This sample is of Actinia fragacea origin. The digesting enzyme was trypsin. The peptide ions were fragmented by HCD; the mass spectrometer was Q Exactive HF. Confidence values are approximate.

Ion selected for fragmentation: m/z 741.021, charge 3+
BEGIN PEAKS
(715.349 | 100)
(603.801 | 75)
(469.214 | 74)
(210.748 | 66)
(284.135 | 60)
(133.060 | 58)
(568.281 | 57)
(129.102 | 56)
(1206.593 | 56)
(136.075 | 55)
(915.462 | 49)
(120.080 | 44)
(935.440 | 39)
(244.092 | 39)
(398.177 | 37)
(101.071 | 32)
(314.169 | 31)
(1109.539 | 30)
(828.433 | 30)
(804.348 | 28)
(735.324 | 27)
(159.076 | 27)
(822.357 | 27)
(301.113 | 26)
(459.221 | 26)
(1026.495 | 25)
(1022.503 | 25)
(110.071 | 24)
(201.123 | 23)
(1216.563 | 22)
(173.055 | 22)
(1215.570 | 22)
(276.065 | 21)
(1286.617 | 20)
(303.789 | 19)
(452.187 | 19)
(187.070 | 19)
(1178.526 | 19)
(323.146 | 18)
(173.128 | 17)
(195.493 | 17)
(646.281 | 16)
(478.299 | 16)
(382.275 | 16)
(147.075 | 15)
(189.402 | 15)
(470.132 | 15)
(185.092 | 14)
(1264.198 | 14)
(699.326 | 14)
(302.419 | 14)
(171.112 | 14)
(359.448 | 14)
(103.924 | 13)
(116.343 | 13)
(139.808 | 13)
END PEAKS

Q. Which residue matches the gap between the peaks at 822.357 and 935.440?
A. The step is 113.083; leucine or isoleucine (L/I) has residue mass 113.084 and matches it.

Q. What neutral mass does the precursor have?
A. By the relation M = (m/z − 1.00728) × 3, M is 2220.041 Da.

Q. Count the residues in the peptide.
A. Length: 21 residues.

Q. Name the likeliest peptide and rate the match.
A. GEYKGEASLAGDQSLFVANHQ
Probability: 0.99

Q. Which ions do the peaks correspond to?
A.
immonium Q: 101.071
immonium H: 110.071
immonium F: 120.080
immonium Y: 136.075
y1: 147.075
a2: 159.076
int(VA): 171.112
int(GD): 173.055
int(SL-CO): 173.128
b2: 187.070
int(SL): 201.123
int(DQ): 244.092
y2: 284.135
int(GDQ): 301.113
int(ANH): 323.146
y3: 398.177
y4-NH3: 452.187
b9-H2O²⁺: 459.221
y4: 469.214
y5: 568.281
b6-H2O: 646.281
y6: 715.349
b7: 735.324
b8-H2O: 804.348
b8: 822.357
y7: 828.433
y8: 915.462
b9: 935.440
y9-NH3: 1026.495
b12: 1178.526
y11: 1215.570
y12: 1286.617

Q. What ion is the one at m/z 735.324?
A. The signal at m/z 735.324 corresponds to b7, namely the first 7 residues (GEYKGEA), charge 1+.

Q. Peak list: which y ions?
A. y1, y2, y3, y4, y5, y6, y7, y8, y11 and y12.